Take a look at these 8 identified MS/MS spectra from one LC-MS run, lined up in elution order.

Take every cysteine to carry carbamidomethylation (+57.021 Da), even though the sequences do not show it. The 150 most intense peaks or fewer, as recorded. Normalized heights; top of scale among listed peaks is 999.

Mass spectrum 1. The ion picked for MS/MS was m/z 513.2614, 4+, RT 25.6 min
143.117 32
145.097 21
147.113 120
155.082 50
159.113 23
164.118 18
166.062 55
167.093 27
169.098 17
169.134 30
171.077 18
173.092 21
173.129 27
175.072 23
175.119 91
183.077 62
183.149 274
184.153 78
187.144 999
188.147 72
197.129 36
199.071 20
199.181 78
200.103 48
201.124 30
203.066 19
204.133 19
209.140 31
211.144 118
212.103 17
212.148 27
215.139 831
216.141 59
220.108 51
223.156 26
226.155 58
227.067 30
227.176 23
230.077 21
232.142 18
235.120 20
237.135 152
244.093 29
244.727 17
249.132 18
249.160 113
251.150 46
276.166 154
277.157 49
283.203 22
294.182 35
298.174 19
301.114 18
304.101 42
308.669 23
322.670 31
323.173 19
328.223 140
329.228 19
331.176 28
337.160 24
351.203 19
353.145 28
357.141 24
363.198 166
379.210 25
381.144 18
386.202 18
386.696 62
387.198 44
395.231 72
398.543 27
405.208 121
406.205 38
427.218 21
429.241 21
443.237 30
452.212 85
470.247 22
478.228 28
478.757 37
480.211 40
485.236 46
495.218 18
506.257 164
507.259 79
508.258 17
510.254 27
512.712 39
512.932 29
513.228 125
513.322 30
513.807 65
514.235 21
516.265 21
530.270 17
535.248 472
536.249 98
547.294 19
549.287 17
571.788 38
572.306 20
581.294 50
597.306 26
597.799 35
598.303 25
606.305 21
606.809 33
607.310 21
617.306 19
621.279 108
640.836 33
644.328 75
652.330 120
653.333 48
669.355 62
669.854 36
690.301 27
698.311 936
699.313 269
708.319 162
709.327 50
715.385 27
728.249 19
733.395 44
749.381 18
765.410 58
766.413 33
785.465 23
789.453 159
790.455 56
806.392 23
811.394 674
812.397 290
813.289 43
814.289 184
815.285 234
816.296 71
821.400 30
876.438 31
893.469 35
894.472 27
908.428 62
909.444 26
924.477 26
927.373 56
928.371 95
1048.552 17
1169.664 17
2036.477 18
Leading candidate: QDGPVPKPHSVSLSDTETR
Reliability: strong, 90%
Modified residues: none
Mass error: +1.8 ppm
Explained intensity: 12%
Neutral mass: 2049.016 Da
Labelled peaks:
506.257 y4
708.319 y6
276.166 y2
405.208 y3
621.279 y5
175.119 y1
507.259 y4 M+1
908.428 y8
709.327 y6 M+1
387.198 y3-18
480.211 b5-17
478.757 b9^2
606.809 b12-17^2
821.400 y7
227.067 b2-17
244.093 b2
715.385 b14^2
690.301 y6-18
607.310 b12-17^2 M+1
606.305 b12-18^2
381.144 b4-17
301.114 b3
549.287 b16^3
508.258 y4 M+2

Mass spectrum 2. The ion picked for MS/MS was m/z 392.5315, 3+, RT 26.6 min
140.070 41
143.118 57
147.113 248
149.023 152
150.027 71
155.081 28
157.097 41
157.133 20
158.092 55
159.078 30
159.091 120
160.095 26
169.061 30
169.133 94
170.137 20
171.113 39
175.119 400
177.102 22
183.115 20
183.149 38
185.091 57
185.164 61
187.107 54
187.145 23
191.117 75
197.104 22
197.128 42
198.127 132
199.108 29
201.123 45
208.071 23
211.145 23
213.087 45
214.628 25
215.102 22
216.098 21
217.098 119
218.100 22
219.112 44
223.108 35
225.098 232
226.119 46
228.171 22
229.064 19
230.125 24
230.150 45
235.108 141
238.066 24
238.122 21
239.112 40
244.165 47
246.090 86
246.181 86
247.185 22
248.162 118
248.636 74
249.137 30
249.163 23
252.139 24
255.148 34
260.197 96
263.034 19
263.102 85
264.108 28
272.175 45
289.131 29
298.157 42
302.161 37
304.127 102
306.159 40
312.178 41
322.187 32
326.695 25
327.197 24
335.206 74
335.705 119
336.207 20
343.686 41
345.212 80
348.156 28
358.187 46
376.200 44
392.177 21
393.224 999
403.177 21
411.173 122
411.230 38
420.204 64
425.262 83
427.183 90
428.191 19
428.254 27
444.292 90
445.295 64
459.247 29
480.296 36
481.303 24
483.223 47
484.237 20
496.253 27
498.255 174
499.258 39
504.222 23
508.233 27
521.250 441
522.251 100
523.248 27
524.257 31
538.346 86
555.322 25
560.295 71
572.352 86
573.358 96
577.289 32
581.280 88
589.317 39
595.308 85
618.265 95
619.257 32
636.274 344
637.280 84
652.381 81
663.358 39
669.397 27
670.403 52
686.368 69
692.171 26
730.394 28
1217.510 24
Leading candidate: SHWLGPSYTK
Reliability: very strong, 99%
Modified residues: none
Mass error: -3.8 ppm
Explained intensity: 17%
Neutral mass: 1174.573 Da
Labelled peaks:
147.113 y1
225.098 b2
498.255 y4
411.173 b3
159.091 imm W
248.162 y2
581.280 b5
595.308 y5
230.150 y2-18
298.157 y5^2
499.258 y4 M+1
411.230 y3
577.289 y5-18
524.257 b4
160.095 imm W M+1
249.163 y2 M+1
197.104 a2

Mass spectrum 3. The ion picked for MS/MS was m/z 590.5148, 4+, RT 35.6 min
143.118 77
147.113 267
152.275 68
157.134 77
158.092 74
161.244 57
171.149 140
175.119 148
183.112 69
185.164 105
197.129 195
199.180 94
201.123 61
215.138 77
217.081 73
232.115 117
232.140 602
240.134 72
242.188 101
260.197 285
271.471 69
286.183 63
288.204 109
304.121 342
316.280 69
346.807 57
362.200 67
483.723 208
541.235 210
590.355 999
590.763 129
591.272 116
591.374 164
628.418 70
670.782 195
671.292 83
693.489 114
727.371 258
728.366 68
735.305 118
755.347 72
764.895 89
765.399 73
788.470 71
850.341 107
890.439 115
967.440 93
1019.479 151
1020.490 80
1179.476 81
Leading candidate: LNDRLDYECVDGYENRDGR
Reliability: strong, 90%
Modified residues: only the fixed ones
Mass error: +0.3 ppm
Explained intensity: 30%
Neutral mass: 2358.030 Da
Labelled peaks:
232.140 y2
727.371 b6
541.235 y9^2
483.723 y8^2
670.782 y11^2
1019.479 b8
175.119 y1
735.305 y12^2
890.439 b7
1020.490 b8 M+1
158.092 y1-17

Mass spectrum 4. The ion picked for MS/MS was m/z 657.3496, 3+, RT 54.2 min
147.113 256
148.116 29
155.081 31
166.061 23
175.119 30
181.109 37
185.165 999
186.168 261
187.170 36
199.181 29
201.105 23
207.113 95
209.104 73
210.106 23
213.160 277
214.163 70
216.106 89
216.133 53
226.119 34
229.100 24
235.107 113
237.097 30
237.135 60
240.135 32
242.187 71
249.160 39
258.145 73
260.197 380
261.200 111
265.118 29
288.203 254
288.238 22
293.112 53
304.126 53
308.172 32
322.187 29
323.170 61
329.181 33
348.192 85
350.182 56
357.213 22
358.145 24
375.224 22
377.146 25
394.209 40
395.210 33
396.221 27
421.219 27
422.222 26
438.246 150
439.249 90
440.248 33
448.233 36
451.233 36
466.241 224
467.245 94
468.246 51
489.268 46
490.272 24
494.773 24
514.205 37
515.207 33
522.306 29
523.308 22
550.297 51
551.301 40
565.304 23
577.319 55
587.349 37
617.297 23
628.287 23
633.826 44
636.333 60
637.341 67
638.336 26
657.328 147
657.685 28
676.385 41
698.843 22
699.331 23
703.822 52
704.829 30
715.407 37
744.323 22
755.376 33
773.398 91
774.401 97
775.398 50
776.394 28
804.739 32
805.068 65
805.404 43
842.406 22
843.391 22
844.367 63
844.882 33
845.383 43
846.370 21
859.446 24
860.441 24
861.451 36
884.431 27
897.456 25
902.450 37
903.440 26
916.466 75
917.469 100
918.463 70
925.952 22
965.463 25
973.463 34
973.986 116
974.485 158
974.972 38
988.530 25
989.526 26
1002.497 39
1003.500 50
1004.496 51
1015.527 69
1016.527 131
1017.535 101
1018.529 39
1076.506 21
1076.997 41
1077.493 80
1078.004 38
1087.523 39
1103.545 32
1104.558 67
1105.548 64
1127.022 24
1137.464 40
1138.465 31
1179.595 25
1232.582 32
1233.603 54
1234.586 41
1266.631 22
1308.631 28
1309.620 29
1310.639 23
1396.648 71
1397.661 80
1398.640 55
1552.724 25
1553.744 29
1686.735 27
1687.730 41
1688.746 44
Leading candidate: SFLLKDPETSHQLADLR
Reliability: strong, 90%
Modified residues: none
Mass error: +0.0 ppm
Explained intensity: 8%
Neutral mass: 1969.027 Da
Labelled peaks:
288.203 y2
235.107 b2
207.113 a2
348.192 b3
633.826 y11^2
715.407 y6
587.349 y5
755.376 y13^2
175.119 y1
1266.631 y11
Likely also present: LVSGIAHPGPAAGVYETTQHFNDIK (4+), giving y1 147.113, b2 213.160, y2 260.197, b4 357.213, y3 375.224, y4 489.268, y5 636.333, y6 773.398, y8 1002.497, y9 1103.545, y10 1232.582

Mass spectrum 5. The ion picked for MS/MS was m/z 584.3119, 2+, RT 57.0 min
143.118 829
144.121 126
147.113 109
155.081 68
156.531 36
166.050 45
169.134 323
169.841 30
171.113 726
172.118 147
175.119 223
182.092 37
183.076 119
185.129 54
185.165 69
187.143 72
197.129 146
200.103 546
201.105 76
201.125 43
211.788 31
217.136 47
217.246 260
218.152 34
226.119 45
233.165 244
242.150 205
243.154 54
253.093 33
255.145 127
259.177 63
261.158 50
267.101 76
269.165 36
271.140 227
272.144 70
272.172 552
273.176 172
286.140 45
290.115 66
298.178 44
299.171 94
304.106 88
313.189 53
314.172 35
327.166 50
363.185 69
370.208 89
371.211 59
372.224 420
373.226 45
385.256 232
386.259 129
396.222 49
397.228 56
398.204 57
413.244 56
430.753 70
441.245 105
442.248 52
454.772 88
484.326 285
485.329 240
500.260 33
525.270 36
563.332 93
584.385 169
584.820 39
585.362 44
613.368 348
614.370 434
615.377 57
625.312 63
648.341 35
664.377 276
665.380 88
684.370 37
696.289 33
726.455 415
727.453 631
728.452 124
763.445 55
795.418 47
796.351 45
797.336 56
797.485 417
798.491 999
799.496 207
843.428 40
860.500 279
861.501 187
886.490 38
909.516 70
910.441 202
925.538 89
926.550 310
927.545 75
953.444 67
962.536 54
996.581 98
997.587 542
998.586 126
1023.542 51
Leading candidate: GSYPVTGLAFR
Reliability: strong, 90%
Modified residues: none
Mass error: +0.7 ppm
Explained intensity: 9%
Neutral mass: 1166.609 Da
Labelled peaks:
860.500 y8
664.377 y6
175.119 y1
861.501 y8 M+1
563.332 y5
665.380 y6 M+1
430.753 y8^2
290.115 b3-18
763.445 y7
Likely also present: AVAQALEVIPR (2+), giving b2 171.113, b3 242.150, y2 272.172, b4 370.208, y3 385.256, b5 441.245, y4 484.326, y5 613.368, y6 726.455, y7 797.485, y9 996.581

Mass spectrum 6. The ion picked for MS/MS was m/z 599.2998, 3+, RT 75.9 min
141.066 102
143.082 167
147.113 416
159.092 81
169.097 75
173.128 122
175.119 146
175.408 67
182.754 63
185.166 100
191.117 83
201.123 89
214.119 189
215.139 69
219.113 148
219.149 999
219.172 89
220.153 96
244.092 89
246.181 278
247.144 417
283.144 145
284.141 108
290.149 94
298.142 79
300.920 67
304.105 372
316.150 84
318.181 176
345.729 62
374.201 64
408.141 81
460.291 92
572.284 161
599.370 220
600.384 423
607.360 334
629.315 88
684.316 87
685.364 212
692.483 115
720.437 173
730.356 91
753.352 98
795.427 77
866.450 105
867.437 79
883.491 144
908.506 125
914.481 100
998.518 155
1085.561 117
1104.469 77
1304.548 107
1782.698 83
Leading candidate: VFAAAAFDHICAFEVK
Reliability: strong, 90%
Modified residues: only the fixed ones
Mass error: +0.7 ppm
Explained intensity: 33%
Neutral mass: 1794.878 Da
Labelled peaks:
219.149 a2
247.144 b2
147.113 y1
246.181 y2
214.119 internal-AAA
318.181 b3
866.450 y7
220.153 a2 M+1
290.149 internal-FAA
Likely also present: LSDYLFTLAR (2+), giving y1 175.119, b2 201.123, b3 316.150, y4 460.291, y5 607.360, y6 720.437, y9 1085.561

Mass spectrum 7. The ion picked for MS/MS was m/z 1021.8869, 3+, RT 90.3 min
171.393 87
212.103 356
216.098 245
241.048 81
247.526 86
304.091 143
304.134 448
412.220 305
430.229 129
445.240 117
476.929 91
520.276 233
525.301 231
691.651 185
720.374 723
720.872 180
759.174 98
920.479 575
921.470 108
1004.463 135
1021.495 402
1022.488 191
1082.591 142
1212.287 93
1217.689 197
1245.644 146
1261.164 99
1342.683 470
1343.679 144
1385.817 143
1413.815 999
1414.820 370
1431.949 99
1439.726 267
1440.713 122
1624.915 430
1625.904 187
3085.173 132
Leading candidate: SQLTIPGPRPAVPVPNPPPIDPASLEEFK
Reliability: strong, 90%
Modified residues: none
Mass error: -1.7 ppm
Explained intensity: 68%
Neutral mass: 3062.639 Da
Labelled peaks:
1413.815 b14
720.374 y13^2
920.479 y8
1342.683 y12
1624.915 b16
1414.820 b14 M+1
212.103 internal-PN
412.220 y7^2
1439.726 y13
216.098 b2
520.276 internal-PPPID
525.301 b5-18
1217.689 b12
720.872 y13^2 M+1
1245.644 y11
1343.679 y12 M+1
1385.817 a14
430.229 b4
1261.164 y24^2

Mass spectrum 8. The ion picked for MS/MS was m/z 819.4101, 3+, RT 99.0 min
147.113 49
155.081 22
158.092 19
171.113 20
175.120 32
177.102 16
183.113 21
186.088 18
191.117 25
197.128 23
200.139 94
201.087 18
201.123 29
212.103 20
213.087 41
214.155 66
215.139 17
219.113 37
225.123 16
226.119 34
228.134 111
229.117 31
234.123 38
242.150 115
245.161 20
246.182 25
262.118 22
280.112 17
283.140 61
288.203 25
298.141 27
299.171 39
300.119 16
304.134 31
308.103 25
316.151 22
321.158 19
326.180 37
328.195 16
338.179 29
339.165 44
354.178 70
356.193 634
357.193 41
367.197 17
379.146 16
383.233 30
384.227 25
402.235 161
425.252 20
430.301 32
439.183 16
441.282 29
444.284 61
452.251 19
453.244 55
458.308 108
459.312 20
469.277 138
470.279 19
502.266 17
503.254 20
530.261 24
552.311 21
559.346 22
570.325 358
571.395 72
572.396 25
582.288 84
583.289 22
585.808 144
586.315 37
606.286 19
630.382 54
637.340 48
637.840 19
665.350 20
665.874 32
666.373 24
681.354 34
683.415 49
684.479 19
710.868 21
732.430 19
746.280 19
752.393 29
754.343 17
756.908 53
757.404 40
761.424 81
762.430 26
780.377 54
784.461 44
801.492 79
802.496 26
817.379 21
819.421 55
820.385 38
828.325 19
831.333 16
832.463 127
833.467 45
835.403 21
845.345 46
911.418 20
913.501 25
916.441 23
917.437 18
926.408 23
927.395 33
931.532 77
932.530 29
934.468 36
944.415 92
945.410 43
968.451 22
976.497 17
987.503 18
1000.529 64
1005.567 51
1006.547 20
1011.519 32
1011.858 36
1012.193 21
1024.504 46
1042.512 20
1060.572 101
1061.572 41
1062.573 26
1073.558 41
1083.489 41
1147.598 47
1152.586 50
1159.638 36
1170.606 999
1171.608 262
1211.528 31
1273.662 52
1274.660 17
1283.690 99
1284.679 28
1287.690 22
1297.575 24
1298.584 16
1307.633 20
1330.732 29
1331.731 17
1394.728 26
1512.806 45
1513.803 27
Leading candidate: NAIDDGCVVPGAGAVEVAMAEALVK
Reliability: very strong, 99%
Modified residues: only the fixed ones
Mass error: -0.1 ppm
Explained intensity: 17%
Neutral mass: 2455.208 Da
Labelled peaks:
832.463 y8
1060.572 y10
944.415 b9
761.424 y7
931.532 y9
630.382 y6
756.908 y16^2
147.113 y1
845.345 b8
1512.806 y16
833.467 y8 M+1
1061.572 y10 M+1
757.404 y16^2 M+1
299.171 b3
1159.638 y11
927.395 b9-17
430.301 y4
932.530 y9 M+1
1513.803 y16 M+1
1062.573 y10 M+2
762.430 y7 M+1
246.182 y2
1297.575 b14
926.408 b9-18
559.346 y5
1287.690 y13
828.325 b8-17
158.092 a2
746.280 b7
186.088 b2
1298.584 b14 M+1
Likely also present: YSIQNTQVAFCFSETIPAPTGK (3+), giving y4 402.235, y6 570.325, b5 606.286, y8 784.461, y9 913.501, b8 934.468, y10 1000.529, y11 1147.598, y12 1307.633

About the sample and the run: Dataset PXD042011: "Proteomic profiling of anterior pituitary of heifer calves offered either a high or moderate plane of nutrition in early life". In terms of species, the sample is from Bos taurus. Sample details: material: anterior pituitary; treatment: high plane of nutrition; time: 21 weeks of age. Protein cleavage by trypsin. The mass spectrometer used was Q Exactive HF, with HCD as the fragmentation method.